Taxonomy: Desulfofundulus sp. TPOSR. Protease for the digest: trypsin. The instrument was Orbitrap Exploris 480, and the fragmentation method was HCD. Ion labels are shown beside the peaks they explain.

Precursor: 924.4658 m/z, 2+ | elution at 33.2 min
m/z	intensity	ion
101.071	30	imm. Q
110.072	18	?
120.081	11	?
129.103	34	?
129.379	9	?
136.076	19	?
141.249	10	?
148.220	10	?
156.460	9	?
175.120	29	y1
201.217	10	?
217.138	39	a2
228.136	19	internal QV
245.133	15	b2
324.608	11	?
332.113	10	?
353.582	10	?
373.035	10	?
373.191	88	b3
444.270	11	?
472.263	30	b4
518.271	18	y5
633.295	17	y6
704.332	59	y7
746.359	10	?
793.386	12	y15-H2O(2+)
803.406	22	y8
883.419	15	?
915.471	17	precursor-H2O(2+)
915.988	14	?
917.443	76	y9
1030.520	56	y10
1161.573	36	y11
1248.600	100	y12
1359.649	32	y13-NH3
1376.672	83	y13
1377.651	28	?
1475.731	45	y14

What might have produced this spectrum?
MIQVQSMLNVADNTGAR
Certainty: almost certain

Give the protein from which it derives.
Large ribosomal subunit protein uL14 (rplN, A0A1M6G8W2, Desulfofundulus thermosubterraneus), residues 1 to 17.

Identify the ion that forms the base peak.
You are looking at y12 at m/z 1248.600, which corresponds to the last 12 residues (SMLNVADNTGAR), charge 1+.

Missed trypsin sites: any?
Zero.

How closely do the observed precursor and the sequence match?
Calc. m/z 924.4588, error +7.6 ppm.